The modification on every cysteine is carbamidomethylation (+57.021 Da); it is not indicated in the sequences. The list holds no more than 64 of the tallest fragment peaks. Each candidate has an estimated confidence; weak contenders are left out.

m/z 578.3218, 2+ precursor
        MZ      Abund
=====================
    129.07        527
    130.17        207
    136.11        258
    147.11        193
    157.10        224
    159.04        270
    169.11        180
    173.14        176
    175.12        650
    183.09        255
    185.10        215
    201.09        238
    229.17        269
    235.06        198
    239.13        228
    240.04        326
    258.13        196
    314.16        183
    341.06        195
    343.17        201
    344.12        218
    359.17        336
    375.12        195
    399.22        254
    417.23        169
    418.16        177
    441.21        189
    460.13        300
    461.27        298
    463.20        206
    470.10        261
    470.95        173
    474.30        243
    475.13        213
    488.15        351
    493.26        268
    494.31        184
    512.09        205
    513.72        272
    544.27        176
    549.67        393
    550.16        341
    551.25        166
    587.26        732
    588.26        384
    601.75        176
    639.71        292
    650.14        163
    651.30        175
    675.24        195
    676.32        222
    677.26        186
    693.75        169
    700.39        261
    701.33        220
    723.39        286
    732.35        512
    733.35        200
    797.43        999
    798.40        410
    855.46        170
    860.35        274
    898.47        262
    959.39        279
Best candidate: EQTPIIDLAR - almost certain, 99%
Formula: C50H86N14O17; Precursor error: -0.4 ppm; Explained intensity: 31%; Backbone bonds with an ion: 8 of 9; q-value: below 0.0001; Protein match: TPM domain-containing protein (Tery_3619, Q10YI4); Residues: 42-51; Species: Trichodesmium erythraeum; Observed mass: 1154.629 Da
What each peak is: y1-H2O+ at 157.10, y1+ at 175.12, b2-H2O+ at 240.04, b2+ at 258.13, b3-H2O+ at 341.06, y3+ at 359.17, y7++ at 399.22, y4+ at 474.30, y9++ at 513.72, y5+ at 587.26, y6+ at 700.39, y7+ at 797.43, y7+ M+1 at 798.40, y8+ at 898.47

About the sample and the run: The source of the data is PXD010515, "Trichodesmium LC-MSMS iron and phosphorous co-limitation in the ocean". Sample origin: Trichodesmium erythraeum IMS101. Experimental condition: strain: IMS101. The peptides come from proteins digested with trypsin. These spectra were measured on Orbitrap Fusion. Fragment tolerance: 0.5 m/z.